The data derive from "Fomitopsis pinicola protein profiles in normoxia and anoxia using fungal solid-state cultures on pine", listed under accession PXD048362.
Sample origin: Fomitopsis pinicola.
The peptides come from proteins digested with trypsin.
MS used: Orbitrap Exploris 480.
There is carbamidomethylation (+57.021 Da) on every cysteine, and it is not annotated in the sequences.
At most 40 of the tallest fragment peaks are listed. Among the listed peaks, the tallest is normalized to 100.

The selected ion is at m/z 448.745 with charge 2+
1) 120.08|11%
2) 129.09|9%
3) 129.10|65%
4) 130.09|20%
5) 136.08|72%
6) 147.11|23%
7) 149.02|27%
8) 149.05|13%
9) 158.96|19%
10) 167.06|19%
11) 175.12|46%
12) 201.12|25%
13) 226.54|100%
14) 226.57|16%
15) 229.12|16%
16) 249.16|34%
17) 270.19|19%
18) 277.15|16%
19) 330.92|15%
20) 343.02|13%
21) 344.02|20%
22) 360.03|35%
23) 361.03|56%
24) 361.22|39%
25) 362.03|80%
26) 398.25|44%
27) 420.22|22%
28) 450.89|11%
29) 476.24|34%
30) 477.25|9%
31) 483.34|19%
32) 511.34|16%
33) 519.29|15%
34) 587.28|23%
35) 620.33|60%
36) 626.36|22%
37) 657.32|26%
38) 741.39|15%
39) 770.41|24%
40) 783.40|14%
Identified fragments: immonium Y = 136.08 | y1 = 175.12 | a2 = 249.16 | b2 = 277.15 | y4 = 420.22 | y5 = 519.29 | y6 = 620.33 | y7 = 783.40
Assignment: LYTVSTGR, 0.99
PTMs: none; Elemental formula: C39H65N11O13; Calculated monoisotopic mass: 895.4763 Da; Explained intensity: 24%; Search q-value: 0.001; Measured neutral mass: 895.475 Da; Residues the ladder does not order: S5-G7
Probable second peptide in the scan: RLQLDDQDSVR/3 at m/z 448.90, with b2 = 270.19 | y3 = 361.22 | b3 = 398.25 | y4 = 476.24 | b4 = 511.34 | b5 = 626.36 | b6 = 741.39